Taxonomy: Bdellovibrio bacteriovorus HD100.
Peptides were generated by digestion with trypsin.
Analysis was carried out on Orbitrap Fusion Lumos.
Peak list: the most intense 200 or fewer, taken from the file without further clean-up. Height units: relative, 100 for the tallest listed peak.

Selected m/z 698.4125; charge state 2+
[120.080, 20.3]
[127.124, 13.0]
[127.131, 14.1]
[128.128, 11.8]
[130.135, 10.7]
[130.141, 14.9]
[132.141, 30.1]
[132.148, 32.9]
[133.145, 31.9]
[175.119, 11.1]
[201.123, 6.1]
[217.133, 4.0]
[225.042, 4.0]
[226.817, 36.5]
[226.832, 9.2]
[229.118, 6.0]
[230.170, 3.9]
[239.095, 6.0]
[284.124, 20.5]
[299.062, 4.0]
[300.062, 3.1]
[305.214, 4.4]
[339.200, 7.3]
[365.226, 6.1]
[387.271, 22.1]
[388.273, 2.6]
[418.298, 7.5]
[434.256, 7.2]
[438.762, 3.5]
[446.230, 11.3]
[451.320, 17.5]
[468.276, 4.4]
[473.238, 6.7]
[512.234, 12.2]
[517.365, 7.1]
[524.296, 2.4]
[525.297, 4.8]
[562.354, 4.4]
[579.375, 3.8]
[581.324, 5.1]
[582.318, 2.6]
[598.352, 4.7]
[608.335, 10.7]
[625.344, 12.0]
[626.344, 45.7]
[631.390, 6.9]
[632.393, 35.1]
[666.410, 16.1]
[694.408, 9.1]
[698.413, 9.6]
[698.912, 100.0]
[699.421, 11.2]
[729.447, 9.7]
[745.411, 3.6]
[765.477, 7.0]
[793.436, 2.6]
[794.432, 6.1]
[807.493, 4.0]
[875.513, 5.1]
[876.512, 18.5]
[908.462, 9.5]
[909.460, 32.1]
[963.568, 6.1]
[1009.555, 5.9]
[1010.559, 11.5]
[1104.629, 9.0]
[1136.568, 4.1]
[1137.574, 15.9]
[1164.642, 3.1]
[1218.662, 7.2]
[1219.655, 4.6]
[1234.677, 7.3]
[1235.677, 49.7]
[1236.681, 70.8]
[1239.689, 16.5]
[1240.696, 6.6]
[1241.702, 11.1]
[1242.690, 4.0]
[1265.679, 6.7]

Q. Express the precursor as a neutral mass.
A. That works out to 1394.810 Da: (m/z − 1.00728) × 2.

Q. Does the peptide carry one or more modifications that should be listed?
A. Yes. To be listed: a TMTpro tag on the N-terminus.

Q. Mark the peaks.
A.
mz,ion
175.119,y(1)
387.271,y(3)
434.256,b(1)
581.324,b(2)
694.408,b(3)
807.493,b(4)
1009.555,b(6)
876.512,b(5)-H2O
1104.629,b(7)-H2O
666.410,a(3)
698.413,parent++
120.080,Imm-F
305.214,tag ion
127.124,tag reporter
127.131,tag reporter
128.128,tag reporter
130.135,tag reporter
130.141,tag reporter
132.141,tag reporter
132.148,tag reporter
133.145,tag reporter
388.273,y(3) iso1

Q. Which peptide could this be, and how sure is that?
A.
* (+304.21)-EFLLSDLVR - 98%